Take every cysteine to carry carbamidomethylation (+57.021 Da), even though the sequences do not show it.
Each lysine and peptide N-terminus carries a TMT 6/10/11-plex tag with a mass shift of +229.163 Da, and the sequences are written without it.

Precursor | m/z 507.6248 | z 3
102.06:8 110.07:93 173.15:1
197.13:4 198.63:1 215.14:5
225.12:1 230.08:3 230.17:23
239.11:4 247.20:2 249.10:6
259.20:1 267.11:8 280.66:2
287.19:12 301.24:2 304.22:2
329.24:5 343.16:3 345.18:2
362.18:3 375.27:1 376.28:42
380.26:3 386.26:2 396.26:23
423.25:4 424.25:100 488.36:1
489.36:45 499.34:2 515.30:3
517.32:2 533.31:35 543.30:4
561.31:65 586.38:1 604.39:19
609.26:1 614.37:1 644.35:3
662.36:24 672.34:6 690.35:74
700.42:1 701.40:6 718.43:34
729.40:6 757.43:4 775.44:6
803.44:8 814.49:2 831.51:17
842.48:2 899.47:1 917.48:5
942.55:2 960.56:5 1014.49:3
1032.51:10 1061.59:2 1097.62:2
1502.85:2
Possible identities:
  GHHEINDIK	0.99
Calculated monoisotopic mass: 1519.8513 Da
Precursor error: +0.9 ppm
Matched intensity: 91%
Cleavages seen: 8 of 8
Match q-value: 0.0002
Protein's organism: Staphylococcus aureus
Order not shown by the fragments: none
Fragment annotation:
ion	m/z
Imm-E	102.06
Imm-H	110.07
ND internal	230.08
intact tag	230.17
HE-CO internal	239.11
HE-H2O internal	249.10
a1	259.20
HE internal	267.11
b1	287.19
IND internal	343.16
y1	376.28
a2	396.26
b2	424.25
y2	489.36
a3	533.31
b3-H2O	543.30
b3	561.31
y3-H2O	586.38
y3	604.39
a4	662.36
b4-H2O	672.34
b4	690.35
y4-H2O	700.42
y4-NH3	701.40
y4	718.43
a5	775.44
b5	803.44
y5-NH3	814.49
y5	831.51
b6-H2O	899.47
b6	917.48
y6-H2O	942.55
y6	960.56
b7-H2O	1014.49
b7	1032.51
y7	1097.62

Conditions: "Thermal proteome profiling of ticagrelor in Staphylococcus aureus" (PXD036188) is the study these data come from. Sample source (organism): Staphylococcus aureus. Recorded for this sample: tmt mix: ticagrelor doses and temperatures (2D thermal proteome profiling). Proteins were proteolysed with trypsin. MS instrument: Q Exactive.